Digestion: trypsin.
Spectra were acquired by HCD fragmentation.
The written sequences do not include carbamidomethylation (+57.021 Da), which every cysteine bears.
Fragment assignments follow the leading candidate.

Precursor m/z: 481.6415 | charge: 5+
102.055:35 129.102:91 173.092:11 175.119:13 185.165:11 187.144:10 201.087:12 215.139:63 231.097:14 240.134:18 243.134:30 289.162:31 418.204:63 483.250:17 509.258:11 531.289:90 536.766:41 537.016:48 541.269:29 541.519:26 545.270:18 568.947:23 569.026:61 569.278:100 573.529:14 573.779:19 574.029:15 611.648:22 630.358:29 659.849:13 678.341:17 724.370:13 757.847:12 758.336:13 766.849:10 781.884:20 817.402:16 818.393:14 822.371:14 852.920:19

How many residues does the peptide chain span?
Residue count: 21.

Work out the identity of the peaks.
102.055 -> Imm-E, 173.092 -> internal EA-CO, 175.119 -> y1, 201.087 -> internal EA, 215.139 -> a2, 243.134 -> b2, 289.162 -> y2, 418.204 -> y3, 483.250 -> y12+++, 531.289 -> y4, 545.270 -> y14+++, 568.947 -> y15+++, 611.648 -> y16+++, 630.358 -> y5, 659.849 -> y11++, 678.341 -> y18+++, 724.370 -> y12++, 781.884 -> y13++, 817.402 -> y14++, 852.920 -> y15++

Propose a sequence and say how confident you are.
LEEAEKAADESERGMKVIENR [99%]

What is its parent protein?
Tropomyosin beta chain (TPM2, P07951), residues 113 to 133; number of other genes with the same peptide: 2.

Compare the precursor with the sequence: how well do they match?
Referenced to the computed m/z of 481.6413, the error is +0.5 ppm.